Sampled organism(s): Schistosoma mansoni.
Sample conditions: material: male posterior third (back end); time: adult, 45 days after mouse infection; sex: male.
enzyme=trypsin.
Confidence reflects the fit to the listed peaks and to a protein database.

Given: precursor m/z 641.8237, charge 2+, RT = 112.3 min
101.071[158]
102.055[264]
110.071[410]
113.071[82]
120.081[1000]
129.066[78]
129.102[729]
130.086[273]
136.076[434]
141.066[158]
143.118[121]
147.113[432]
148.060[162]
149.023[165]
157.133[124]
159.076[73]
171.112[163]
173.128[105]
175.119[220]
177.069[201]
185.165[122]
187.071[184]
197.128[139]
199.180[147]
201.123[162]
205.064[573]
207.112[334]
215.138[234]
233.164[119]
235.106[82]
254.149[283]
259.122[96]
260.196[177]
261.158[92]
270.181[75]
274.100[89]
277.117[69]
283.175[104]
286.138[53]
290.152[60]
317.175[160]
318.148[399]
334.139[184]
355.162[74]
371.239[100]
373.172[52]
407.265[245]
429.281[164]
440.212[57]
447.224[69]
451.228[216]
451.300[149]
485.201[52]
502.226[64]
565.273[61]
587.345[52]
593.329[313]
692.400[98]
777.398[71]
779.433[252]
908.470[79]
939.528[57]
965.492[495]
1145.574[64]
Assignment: M(ox)GLGESVGEFLK, almost certain, 99%
Modifications: oxidation on M1
Molecular formula: C56H91N13O19S
Precursor error: +4.2 ppm
Explained intensity: 53%
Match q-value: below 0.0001
Species: Schistosoma mansoni
Ions assigned: y1+ at 147.113 | y2+ at 260.196 | y3+ at 407.265 | y5+ at 593.329 | y6+ at 692.400 | y7+ at 779.433 | y8+ at 908.470 | y9+ at 965.492 | b2+ at 205.064 | b3+ at 318.148 | y1-H2O+ at 129.102 | y1-NH3+ at 130.086 | b2-CH4SO+ at 141.066 | b3-CH4SO+ at 254.149 | b5-CH4SO+ at 440.212 | a2+ at 177.069 | a3+ at 290.152 | int(VGE) at 286.138 | int(GEF) at 334.139 | int(GESV) at 373.172 | int(GEFL) at 447.224 | Imm-E at 102.055 | Imm-F at 120.081